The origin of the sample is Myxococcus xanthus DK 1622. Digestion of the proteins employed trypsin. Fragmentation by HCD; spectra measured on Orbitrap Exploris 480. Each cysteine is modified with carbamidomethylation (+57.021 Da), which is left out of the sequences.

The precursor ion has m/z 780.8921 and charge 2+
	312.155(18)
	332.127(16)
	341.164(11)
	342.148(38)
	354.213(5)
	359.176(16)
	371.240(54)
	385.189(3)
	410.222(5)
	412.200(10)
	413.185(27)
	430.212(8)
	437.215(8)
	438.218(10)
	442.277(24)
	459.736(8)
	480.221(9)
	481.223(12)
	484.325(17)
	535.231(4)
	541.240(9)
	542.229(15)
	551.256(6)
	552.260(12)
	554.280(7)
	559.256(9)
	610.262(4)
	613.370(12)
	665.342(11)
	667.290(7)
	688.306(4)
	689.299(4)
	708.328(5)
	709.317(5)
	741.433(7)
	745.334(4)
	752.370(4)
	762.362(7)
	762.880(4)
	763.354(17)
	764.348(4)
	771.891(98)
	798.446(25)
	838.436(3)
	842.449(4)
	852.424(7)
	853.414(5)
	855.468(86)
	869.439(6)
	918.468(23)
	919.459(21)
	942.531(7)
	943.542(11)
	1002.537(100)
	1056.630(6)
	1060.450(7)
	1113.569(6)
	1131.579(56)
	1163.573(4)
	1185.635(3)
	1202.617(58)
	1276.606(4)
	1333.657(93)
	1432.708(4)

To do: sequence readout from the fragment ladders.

The precursor's neutral mass is 1559.770 Da, given m/z 780.8921 and charge 2+.

The y series goes from the C-terminus, and its starting value is water plus a proton (19.018):
y(n) 371.240: +352.222 = a gap that this step does not resolve
y(n) 484.325: +113.085 = L/I
y(n) 613.370: +129.045 = E
y(n) 741.433: +128.063 = Q
y(n) 798.446: +57.013 = G
y(n) 855.468: +57.022 = G
y(n) 1002.537: +147.069 = F
y(n) 1131.579: +129.042 = E
y(n) 1202.617: +71.038 = A
y(n) 1333.657: +131.040 = M
Last y -> MH+ (whole peptide): 227.12 = perhaps A + R, or L/I + N, or Q + V (order unknown)

In the b series, reading runs from the N-terminus and begins at a proton (1.007):
b(n) 359.176: +358.169 = a gap that this step does not resolve
b(n) 430.212: +71.036 = A
b(n) 559.256: +129.044 = E

Putting the steps together: <227.12>MAEFGGQEL<352.222>. This is not a full sequence. Leu and Ile weigh the same, so both are written L.

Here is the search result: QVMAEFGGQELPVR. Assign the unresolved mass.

The gap of 227.12 is QV, calculated 227.127.
The gap of 352.222 is PVR, calculated 352.222.
Peptide mass: 1559.777 Da (calculated).

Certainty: 99%
Annotation: y3 = 371.240, y4 = 484.325, y5 = 613.370, y6 = 741.433, y7 = 798.446, y8 = 855.468, y9 = 1002.537, y10 = 1131.579, y11 = 1202.617, y12 = 1333.657, b3 = 359.176, b4 = 430.212, b5 = 559.256, y3-NH3 = 354.213, y8-NH3 = 838.436, y10-H2O = 1113.569, b3-H2O = 341.164, b3-NH3 = 342.148, b4-H2O = 412.200, b4-NH3 = 413.185, b5-H2O = 541.240, b5-NH3 = 542.229, b6-H2O = 688.306, b6-NH3 = 689.299, b7-H2O = 745.334, b10-NH3 = 1060.450, precursor-H2O++ = 771.891, MAE internal = 332.127